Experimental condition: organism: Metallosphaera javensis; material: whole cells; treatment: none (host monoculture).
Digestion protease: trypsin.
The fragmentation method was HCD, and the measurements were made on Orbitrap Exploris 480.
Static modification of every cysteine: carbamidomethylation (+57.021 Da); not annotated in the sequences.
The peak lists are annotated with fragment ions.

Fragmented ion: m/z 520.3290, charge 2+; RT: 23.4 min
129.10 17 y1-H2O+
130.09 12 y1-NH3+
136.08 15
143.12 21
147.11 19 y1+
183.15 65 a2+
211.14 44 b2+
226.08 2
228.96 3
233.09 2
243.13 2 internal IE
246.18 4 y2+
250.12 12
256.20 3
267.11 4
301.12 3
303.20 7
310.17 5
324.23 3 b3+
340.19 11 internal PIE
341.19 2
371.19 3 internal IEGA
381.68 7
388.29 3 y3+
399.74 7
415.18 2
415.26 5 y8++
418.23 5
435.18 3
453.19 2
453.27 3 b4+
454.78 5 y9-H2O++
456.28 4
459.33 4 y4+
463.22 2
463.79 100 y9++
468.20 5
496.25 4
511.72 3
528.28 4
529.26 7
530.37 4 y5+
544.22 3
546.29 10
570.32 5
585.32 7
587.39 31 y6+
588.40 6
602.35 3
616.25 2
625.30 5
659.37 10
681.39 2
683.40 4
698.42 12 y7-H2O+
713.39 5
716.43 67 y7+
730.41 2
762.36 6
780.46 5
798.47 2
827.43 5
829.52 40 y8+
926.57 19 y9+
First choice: IPIEGAAK(+14.02)VK (highly likely, 90%)
Modified residues: methylation on K8 | Molecular formula: C48H86N12O13 | Calculated monoisotopic mass: 1038.6437 Da | Backbone bonds with an ion: 9 of 9 | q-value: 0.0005 | Observed mass: 1038.643 Da | Residues the ladder does not order: none